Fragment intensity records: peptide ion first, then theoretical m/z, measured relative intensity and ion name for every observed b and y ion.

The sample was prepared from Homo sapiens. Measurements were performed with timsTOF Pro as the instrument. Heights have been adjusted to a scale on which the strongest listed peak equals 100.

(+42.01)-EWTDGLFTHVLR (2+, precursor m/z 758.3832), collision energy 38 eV
mz:288.203 ab:57 "y2" / mz:358.140 ab:44 "b2" / mz:387.271 ab:51 "y3" / mz:459.187 ab:86 "b3" / mz:524.330 ab:48 "y4" / mz:574.214 ab:43 "b4" / mz:625.378 ab:94 "y5" / mz:631.236 ab:94 "b5" /
mz:744.320 ab:22 "b6" / mz:772.446 ab:100 "y6" / mz:885.531 ab:24 "y7" / mz:891.388 ab:30 "b7" / mz:942.552 ab:49 "y8" / mz:992.436 ab:9 "b8" / mz:1057.579 ab:92 "y9" / mz:1158.627 ab:57 "y10" /
mz:1228.563 ab:11 "b10"

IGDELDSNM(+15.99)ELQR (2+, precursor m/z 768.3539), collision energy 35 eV
mz:286.140 ab:73 "b3" / mz:303.178 ab:39 "y2" / mz:415.182 ab:93 "b4" / mz:416.262 ab:27 "y3" / mz:528.266 ab:61 "b5" / mz:545.304 ab:55 "y4" / mz:643.293 ab:34 "b6" / mz:692.340 ab:24 "y5" /
mz:730.325 ab:39 "b7" / mz:806.383 ab:43 "y6" / mz:844.368 ab:14 "b8" / mz:893.415 ab:46 "y7" / mz:991.404 ab:27 "b9" / mz:1008.441 ab:100 "y8" / mz:1120.446 ab:15 "b10" / mz:1121.526 ab:24 "y9" /
mz:1233.530 ab:6 "b11" / mz:1250.568 ab:15 "y10" / mz:1365.595 ab:32 "y11" / mz:1422.617 ab:23 "y12"

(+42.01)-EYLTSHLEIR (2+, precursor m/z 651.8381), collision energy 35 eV
mz:288.203 ab:44 "y2" / mz:335.124 ab:45 "b2" / mz:417.246 ab:47 "y3" / mz:448.208 ab:29 "b3" / mz:530.330 ab:52 "y4" / mz:549.255 ab:16 "b4" / mz:636.288 ab:75 "b5" / mz:667.389 ab:100 "y5" /
mz:754.421 ab:92 "y6" / mz:773.346 ab:35 "b6" / mz:855.468 ab:80 "y7" / mz:968.552 ab:49 "y8" / mz:1015.473 ab:39 "b8" / mz:1131.616 ab:33 "y9"

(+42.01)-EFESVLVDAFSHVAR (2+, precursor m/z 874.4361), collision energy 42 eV
mz:319.129 ab:82 "b2" / mz:448.171 ab:100 "b3" / mz:482.283 ab:30 "y4" / mz:535.203 ab:86 "b4" / mz:569.315 ab:31 "y5" / mz:634.272 ab:75 "b5" / mz:716.384 ab:84 "y6" / mz:747.356 ab:41 "b6" /
mz:787.421 ab:80 "y7" / mz:846.424 ab:36 "b7" / mz:902.448 ab:82 "y8" / mz:1001.516 ab:55 "y9" / mz:1032.488 ab:70 "b9" / mz:1114.600 ab:46 "y10" / mz:1213.669 ab:48 "y11" / mz:1300.701 ab:86 "y12"

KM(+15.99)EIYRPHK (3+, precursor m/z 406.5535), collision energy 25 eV
mz:276.138 ab:3 "b2" / mz:284.172 ab:15 "y2" / mz:350.698 ab:14 "y5++" / mz:381.224 ab:17 "y3" / mz:405.180 ab:12 "b3" / mz:407.240 ab:27 "y6++" / mz:467.744 ab:34 "b7++" / mz:471.761 ab:26 "y7++" /
mz:518.264 ab:3 "b4" / mz:536.274 ab:38 "b8++" / mz:537.326 ab:25 "y4" / mz:545.279 ab:36 "y8++" / mz:681.328 ab:8 "b5" / mz:700.389 ab:100 "y5" / mz:813.473 ab:29 "y6" / mz:837.429 ab:4 "b6" /
mz:934.482 ab:25 "b7" / mz:942.516 ab:27 "y7"